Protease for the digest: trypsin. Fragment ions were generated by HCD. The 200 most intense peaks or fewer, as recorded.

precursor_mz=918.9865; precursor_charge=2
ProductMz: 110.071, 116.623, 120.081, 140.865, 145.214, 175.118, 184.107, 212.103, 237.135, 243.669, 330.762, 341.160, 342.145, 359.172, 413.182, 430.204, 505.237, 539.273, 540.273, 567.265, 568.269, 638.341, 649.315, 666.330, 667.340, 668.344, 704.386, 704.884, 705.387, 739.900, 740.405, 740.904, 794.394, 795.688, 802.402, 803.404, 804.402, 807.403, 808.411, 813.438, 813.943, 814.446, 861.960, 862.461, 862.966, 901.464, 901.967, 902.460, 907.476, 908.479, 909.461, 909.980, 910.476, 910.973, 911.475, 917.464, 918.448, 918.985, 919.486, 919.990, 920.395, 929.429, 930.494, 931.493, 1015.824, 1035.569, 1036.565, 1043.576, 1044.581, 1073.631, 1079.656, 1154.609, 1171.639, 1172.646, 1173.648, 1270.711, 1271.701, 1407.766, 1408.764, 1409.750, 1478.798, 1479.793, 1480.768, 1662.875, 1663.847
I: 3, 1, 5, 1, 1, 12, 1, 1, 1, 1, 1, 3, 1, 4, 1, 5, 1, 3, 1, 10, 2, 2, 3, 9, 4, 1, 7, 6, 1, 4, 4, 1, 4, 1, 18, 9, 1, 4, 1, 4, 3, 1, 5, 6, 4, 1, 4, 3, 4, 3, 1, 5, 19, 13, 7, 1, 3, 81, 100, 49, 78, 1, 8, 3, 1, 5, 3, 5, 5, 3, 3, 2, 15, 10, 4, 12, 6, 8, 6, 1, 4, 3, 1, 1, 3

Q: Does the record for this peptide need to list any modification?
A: No reportable modification.

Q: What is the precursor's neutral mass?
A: 1835.958 Da, i.e. (m/z − 1.00728) × 2.

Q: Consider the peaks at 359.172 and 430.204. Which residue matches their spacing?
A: The spacing comes out at 71.032. That corresponds to alanine (A), residue mass 71.037.

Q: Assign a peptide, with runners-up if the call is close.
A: NPFAHVQLKPTVTNDR (prob. 0.99)

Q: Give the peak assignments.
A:
  919.486 prec^2+ isotope
  918.985 prec^2+
  919.990 prec^2+ 2nd isotope
  910.476 prec-NH3^2+
  802.402 y7
  1171.639 y10
  910.973 prec-NH3^2+ isotope
  1270.711 y11
  175.118 y1
  1172.646 y10 isotope
  567.265 b5
  666.330 b6
  803.404 y7 isotope
  1407.766 y12
  930.494 y8
  704.386 y12^2+
  911.475 prec-NH3^2+ 2nd isotope
  1408.764 y12 isotope
  704.884 y12^2+ isotope
  862.461 y15^2+ isotope
  861.960 y15^2+
  1035.569 b9
  1043.576 y9
  909.980 prec-H2O^2+
  120.081 immonium F
  430.204 b4
  1044.581 y9 isotope
  359.172 b3
  740.405 y13^2+ isotope
  794.394 b7
  1173.648 y10 2nd isotope
  739.900 y13^2+
  1478.798 y13
  667.340 b6 isotope
  862.966 y15^2+ 2nd isotope
  907.476 b8
  813.438 y14^2+
  908.479 b8 isotope
  931.493 y8 isotope
  341.160 b3-H2O
  110.071 immonium H
  539.273 a5
  813.943 y14^2+ isotope
  1036.565 b9 isotope
  1479.793 y13 isotope
  649.315 b6-NH3
  568.269 b5 isotope
  638.341 a6
  1154.609 y10-NH3
  505.237 y4
  212.103 b2
  342.145 b3-NH3
  705.387 y12^2+ 2nd isotope
  413.182 b4-NH3
  740.904 y13^2+ 2nd isotope
  540.273 a5 isotope
  668.344 b6 2nd isotope
  237.135 int(HV)
  1662.875 b15
  804.402 y7 2nd isotope
  814.446 y14^2+ 2nd isotope
  184.107 a2

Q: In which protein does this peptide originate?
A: BAR/IMD domain-containing adapter protein 2 (BAIAP2, Q9UQB8), residues 513 to 528.

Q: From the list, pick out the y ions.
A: y1, y4, y7, y8, y9, y10, y11, y12, y13, y14 and y15.

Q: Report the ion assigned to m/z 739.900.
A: What appears at m/z 739.900 is y13^2+, namely the last 13 residues (AHVQLKPTVTNDR), charge 2+.

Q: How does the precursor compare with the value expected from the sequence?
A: Against the calculated m/z of 918.9894, the error is -3.1 ppm.